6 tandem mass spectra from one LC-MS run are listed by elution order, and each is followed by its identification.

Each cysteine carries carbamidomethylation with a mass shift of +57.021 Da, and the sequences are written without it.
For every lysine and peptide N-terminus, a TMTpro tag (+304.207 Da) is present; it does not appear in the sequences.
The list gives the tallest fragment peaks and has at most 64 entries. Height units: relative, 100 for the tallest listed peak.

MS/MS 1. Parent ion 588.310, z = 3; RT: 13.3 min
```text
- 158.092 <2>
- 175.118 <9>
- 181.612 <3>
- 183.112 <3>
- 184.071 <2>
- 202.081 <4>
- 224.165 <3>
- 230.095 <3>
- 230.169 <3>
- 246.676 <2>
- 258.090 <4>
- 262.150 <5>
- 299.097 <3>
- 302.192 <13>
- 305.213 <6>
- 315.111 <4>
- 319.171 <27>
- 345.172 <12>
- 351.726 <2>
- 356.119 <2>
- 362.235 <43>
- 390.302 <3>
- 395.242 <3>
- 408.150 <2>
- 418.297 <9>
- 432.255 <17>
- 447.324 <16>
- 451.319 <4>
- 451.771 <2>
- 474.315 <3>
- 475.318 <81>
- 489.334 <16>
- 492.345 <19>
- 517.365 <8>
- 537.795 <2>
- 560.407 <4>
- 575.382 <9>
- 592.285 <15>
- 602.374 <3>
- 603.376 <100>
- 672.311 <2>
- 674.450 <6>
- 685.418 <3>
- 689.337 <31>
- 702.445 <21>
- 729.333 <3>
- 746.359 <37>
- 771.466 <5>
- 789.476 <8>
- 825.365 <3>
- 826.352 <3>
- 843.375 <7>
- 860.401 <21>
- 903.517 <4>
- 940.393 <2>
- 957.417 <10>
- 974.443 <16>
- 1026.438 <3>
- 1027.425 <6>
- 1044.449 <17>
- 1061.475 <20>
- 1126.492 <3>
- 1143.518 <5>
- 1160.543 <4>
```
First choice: GIQVSNNGPCLGSR
Confidence in the match: 0.99
PTMs: only the fixed ones | Elemental formula: C66[13C]7H124N22[15N]2O24S | Monoisotopic mass: 1761.9117 Da | Explained intensity: 81%
What each peak is: 158.09: y1-NH3; 175.12: y1; 184.07: internal SN-H2O; 202.08: internal SN; 230.10: internal PC-CO; 258.09: internal PC; 262.15: y2; 305.21: intact tag; 315.11: internal GPC; 319.17: y3; 345.17: y6^2; 362.24: b1; 432.26: y4; 447.32: a2; 475.32: b2; 575.38: a3; 592.29: y5; 603.38: b3; 672.31: y6-NH3; 674.45: a4; 685.42: b4-NH3; 689.34: y6; 702.45: b4; 729.33: y7-NH3; 746.36: y7; 771.47: b5-H2O; 789.48: b5; 843.38: y8-NH3; 860.40: y8; 903.52: b6; 957.42: y9-NH3; 974.44: y9; 1044.45: y10-NH3; 1061.48: y10; 1143.52: y11-NH3; 1160.54: y11

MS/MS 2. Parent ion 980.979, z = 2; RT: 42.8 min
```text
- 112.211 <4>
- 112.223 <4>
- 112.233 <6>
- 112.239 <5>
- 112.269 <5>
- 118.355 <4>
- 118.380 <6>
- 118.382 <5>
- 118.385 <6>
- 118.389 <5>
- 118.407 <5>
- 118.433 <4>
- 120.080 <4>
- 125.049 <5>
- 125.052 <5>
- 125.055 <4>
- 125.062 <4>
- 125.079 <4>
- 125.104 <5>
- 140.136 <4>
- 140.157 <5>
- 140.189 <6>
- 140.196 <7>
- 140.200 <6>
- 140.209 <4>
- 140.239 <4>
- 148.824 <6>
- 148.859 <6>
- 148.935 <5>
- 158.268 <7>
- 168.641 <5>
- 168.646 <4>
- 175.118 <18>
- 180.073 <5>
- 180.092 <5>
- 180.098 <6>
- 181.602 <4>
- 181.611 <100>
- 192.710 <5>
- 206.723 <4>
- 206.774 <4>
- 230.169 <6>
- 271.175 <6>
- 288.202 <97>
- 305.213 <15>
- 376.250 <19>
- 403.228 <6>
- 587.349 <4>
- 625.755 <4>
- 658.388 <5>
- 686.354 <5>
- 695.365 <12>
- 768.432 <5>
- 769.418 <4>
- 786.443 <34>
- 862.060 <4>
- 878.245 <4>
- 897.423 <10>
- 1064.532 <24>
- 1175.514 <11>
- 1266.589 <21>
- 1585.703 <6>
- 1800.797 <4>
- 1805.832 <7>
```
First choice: AGFDSDYDQALADIR
Confidence in the match: 0.99
PTMs: only the fixed ones | Elemental formula: C79[13C]7H130N20[15N]2O30 | Monoisotopic mass: 1959.9499 Da | Explained intensity: 49%
What each peak is: 120.08: imm F; 175.12: y1; 271.18: y2-NH3; 288.20: y2; 305.21: intact tag; 376.25: b1; 403.23: y3; 587.35: y5; 658.39: y6; 695.37: b4; 768.43: y7-H2O; 769.42: y7-NH3; 786.44: y7; 897.42: b6; 1064.53: y9; 1175.51: b8; 1266.59: y11; 1585.70: y14

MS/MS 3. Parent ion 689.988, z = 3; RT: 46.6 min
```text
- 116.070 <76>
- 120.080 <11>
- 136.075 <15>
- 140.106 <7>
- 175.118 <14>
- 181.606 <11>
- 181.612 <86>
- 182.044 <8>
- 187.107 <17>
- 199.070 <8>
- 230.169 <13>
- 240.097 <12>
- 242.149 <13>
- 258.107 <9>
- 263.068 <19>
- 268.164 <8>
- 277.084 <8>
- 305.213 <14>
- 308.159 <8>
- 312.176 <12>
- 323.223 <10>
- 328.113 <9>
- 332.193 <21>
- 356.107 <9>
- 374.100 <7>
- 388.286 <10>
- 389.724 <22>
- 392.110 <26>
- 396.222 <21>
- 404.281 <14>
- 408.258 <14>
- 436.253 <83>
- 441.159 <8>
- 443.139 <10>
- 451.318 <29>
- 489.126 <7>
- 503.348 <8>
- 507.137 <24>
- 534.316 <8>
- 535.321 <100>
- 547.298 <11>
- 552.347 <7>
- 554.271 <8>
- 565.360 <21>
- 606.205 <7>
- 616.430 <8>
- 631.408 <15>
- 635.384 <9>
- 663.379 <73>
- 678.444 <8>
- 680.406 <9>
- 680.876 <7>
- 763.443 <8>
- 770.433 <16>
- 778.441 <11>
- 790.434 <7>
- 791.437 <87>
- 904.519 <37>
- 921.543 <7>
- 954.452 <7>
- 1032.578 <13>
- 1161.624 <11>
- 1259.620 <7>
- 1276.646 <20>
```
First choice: MVQQLQEDVDM[Oxidation]EDAP
Confidence in the match: 0.99
PTMs: oxidation on M11 | Elemental formula: C79[13C]7H139N19[15N]2O33S2 | Monoisotopic mass: 2066.9461 Da | Explained intensity: 56%
What each peak is: 116.07: y1; 187.11: y2; 240.10: internal QE-H2O; 242.15: internal QL; 258.11: internal QE; 263.07: internal DM[Oxidation]; 277.08: internal M[Oxidation]E; 305.21: intact tag; 374.10: internal DM[Oxidation]E-H2O; 392.11: internal DM[Oxidation]E; 408.26: a1; 436.25: b1; 507.14: internal DM[Oxidation]ED; 535.32: b2; 635.38: a3; 663.38: b3; 763.44: a4; 791.44: b4; 904.52: b5; 1032.58: b6; 1161.62: b7; 1259.62: b8-NH3; 1276.65: b8

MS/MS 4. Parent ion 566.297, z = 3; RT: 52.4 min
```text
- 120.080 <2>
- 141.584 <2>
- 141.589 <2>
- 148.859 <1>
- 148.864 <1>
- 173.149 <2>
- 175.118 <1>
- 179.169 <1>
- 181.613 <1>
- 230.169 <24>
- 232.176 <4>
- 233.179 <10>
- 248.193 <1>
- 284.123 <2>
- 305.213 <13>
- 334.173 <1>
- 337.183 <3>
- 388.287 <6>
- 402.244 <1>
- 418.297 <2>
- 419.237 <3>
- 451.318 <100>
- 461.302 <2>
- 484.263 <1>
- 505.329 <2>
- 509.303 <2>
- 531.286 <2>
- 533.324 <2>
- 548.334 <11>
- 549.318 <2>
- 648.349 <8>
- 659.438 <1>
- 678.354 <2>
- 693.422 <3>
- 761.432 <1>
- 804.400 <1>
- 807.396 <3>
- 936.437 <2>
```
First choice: LDDIEEFENIR
Confidence in the match: 0.90
PTMs: only the fixed ones | Elemental formula: C68[13C]7H118N16[15N]2O26 | Monoisotopic mass: 1695.8640 Da | Explained intensity: 18%
What each peak is: 120.08: imm F; 175.12: y1; 305.21: intact tag; 402.24: y3; 418.30: b1; 505.33: a2; 531.29: y4; 533.32: b2; 648.35: b3; 678.35: y5; 761.43: b4; 807.40: y6; 936.44: y7

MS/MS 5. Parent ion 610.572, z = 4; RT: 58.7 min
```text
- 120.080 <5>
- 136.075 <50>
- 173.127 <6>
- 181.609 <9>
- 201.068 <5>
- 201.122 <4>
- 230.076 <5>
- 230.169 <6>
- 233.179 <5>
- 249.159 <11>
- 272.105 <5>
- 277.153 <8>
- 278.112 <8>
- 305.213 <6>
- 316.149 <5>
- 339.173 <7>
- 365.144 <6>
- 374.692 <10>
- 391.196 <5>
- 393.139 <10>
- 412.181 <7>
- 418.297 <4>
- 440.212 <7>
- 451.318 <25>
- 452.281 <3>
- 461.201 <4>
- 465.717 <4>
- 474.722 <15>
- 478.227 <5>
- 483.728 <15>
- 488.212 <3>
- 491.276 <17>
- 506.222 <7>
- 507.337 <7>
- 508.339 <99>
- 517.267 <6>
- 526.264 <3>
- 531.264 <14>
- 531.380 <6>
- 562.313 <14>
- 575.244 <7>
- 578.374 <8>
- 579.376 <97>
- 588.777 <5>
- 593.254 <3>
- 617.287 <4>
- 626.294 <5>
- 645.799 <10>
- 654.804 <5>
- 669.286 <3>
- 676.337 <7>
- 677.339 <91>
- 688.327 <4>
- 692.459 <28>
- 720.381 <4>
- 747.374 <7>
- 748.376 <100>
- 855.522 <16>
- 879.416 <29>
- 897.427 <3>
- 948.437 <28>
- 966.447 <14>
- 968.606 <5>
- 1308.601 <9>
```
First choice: GEADAMSLDGGYLYIAGK
Confidence in the match: 0.99
PTMs: only the fixed ones | Elemental formula: C96[13C]14H173N21[15N]4O34S | Monoisotopic mass: 2438.2649 Da | Explained intensity: 75%
What each peak is: 136.08: imm Y; 173.13: internal SL-CO; 201.12: internal SL; 230.08: internal DGG; 249.16: internal YL-CO; 277.15: internal YL; 278.11: internal GGY; 305.21: intact tag; 316.15: internal SLD; 391.20: internal GGYL; 393.14: internal DGGY; 440.21: internal YLY; 451.32: y1; 491.28: b2; 508.34: y2; 562.31: b3; 579.38: y3; 677.34: b4; 692.46: y4; 720.38: a5; 748.38: b5; 855.52: y5; 879.42: b6; 948.44: b7-H2O; 966.45: b7; 968.61: y6; 1308.60: b11

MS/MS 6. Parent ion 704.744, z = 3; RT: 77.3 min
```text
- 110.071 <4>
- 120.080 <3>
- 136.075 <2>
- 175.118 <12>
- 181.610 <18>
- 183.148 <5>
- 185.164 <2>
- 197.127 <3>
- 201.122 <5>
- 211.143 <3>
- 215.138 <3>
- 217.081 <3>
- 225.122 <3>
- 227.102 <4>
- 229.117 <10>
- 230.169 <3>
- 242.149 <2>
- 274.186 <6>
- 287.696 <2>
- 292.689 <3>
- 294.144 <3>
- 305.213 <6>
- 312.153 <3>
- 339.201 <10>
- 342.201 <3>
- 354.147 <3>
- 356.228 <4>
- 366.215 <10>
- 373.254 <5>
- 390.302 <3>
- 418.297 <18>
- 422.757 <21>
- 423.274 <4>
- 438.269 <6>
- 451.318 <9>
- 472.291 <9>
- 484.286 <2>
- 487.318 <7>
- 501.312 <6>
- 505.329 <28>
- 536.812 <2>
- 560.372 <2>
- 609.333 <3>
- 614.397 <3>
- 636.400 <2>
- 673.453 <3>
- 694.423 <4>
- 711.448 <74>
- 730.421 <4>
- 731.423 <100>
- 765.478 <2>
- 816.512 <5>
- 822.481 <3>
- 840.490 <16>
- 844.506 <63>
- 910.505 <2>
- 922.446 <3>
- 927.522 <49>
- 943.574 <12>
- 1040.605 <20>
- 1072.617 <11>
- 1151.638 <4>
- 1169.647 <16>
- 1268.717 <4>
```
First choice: LSPEIVELSEPLQVVR
Confidence in the match: 0.99
PTMs: only the fixed ones | Elemental formula: C89[13C]7H163N21[15N]2O29 | Monoisotopic mass: 2111.2163 Da | Explained intensity: 80%
What each peak is: 175.12: y1; 183.15: internal PL-CO; 201.12: internal LS; 211.14: internal PL; 217.08: internal SE; 227.10: internal PE; 229.12: internal VE; 242.15: internal LQ; 274.19: y2; 305.21: intact tag; 339.20: internal PLQ; 342.20: internal EIV; 356.23: y6^2; 373.25: y3; 390.30: a1; 418.30: b1; 438.27: internal PLQV; 484.29: y4-NH3; 487.32: b2-H2O; 501.31: y4; 505.33: b2; 614.40: y5; 694.42: y6-NH3; 711.45: y6; 731.42: b4; 816.51: a5; 822.48: y7-H2O; 840.49: y7; 844.51: b5; 927.52: y8; 943.57: b6; 1040.61: y9; 1072.62: b7; 1151.64: y10-H2O; 1169.65: y10; 1268.72: y11

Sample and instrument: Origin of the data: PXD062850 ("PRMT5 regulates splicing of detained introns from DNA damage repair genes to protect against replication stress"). Sampled organism(s): Homo sapiens. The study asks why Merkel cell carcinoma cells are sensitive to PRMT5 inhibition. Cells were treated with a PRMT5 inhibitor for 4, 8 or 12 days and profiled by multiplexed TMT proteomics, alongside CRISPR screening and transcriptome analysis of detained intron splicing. Experimental condition: material: Merkel cell carcinoma cells. Peptides were produced with trypsin as the protease. Run on Orbitrap Eclipse, fragmented with HCD.